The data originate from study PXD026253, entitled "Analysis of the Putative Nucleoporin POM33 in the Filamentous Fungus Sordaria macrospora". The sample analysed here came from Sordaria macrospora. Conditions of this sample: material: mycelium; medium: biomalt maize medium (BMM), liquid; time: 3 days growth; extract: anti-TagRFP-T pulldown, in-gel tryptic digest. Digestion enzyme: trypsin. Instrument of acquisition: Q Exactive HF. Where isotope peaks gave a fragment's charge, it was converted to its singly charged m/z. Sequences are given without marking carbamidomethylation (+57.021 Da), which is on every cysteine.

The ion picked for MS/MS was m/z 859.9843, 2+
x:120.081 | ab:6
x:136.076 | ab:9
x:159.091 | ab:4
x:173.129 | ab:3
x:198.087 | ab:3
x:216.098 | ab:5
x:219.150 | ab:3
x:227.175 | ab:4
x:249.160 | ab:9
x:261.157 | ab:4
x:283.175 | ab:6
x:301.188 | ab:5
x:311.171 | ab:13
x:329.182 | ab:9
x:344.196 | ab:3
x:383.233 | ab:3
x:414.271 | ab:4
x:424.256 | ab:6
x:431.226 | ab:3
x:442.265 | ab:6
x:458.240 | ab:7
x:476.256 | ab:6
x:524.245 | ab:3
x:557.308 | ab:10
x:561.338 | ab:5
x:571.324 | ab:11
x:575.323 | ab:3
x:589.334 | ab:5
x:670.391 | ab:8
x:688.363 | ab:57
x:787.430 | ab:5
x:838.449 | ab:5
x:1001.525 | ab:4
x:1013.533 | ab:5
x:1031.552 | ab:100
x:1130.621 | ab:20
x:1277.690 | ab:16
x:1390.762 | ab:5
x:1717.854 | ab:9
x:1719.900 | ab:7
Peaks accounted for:
| m/z | ion |
|---|---|
| 688.363 | y7 |
| 787.430 | y8 +V |
| 1031.552 | y10 +PF |
| 1130.621 | y11 +V |
| 1277.690 | y12 +F |
| 1390.762 | y13 +L |
| 216.098 | b3 +GGT |
| 329.182 | b4 +I |
| 442.265 | b5 +L |
| 589.334 | b6 +F |
| 1013.533 | y10-H2O |
| 198.087 | b3-H2O |
| 311.171 | b4-H2O |
| 424.256 | b5-H2O |
| 571.324 | b6-H2O |
| 670.391 | b7-H2O |
| 301.188 | a4 |
| 414.271 | a5 |
| 561.338 | a6 |
| 227.175 | internal IL |
| 344.196 | internal FVP |
| 458.240 | internal FVPN |
| 120.081 | F immonium |
Ranking: {"GGTILFVPFVPNSGSVK": "90%"}
From protein: Uncharacterized protein (SMACR_04591, A0A8S9A4V3)
Position in protein: 28-44
Order not fixed by the main ion series: G1-T3, P8-F9, P11-K17